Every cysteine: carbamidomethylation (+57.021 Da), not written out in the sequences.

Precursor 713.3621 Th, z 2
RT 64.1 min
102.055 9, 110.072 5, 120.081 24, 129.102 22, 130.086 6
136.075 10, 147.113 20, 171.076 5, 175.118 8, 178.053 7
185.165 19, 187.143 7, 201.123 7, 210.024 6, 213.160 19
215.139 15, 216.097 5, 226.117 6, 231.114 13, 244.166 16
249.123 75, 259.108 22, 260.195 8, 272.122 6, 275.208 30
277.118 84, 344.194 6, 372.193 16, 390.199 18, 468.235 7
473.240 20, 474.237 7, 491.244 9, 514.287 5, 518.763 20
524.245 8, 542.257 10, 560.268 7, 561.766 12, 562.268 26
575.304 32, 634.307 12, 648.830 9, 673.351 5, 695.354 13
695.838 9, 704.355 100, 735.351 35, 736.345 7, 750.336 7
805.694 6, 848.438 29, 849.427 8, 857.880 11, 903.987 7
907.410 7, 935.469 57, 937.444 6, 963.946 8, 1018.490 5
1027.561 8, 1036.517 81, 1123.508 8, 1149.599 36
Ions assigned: y1 +K (147.113), y2 +K (275.208), y5 +DED (634.307), y6 +T (735.351), y7 +L (848.438), y8 +S (935.469), y8²⁺ (468.235), y9 +T (1036.517), y9²⁺ (518.763), y10 +L (1149.599), y10²⁺ (575.304), y11²⁺ +F (648.830), b2 +EF (277.118), b3 +L (390.199), b4 +T (491.244), y1-H2O (129.102), y1-NH3 (130.086), b2-H2O (259.108), b3-H2O (372.193), b4-H2O (473.240), b5-H2O (560.268), b6-H2O (673.351), a1 (102.055), a2 (249.123), precursor-H2O²⁺ (704.355), int. LT-CO (187.143), int. SL (201.123), int. LT (215.139), immonium F (120.081)
Ranking:
- EFLTSLTDEDKK, probability 0.99
Mods: none | Matched intensity: 72% | Bond coverage: 9 of 11

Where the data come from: The study's record names Caenorhabditis briggsae and Pristionchus pacificus. Recorded for this sample: material: whole animals (gravid adults); genotype: wild type; treatment: IgG control (rabbit IgG); time: adult; extract: immunoprecipitation. Enzymatic digestion was performed using trypsin. Spectra were recorded on Q Exactive Plus using HCD fragmentation.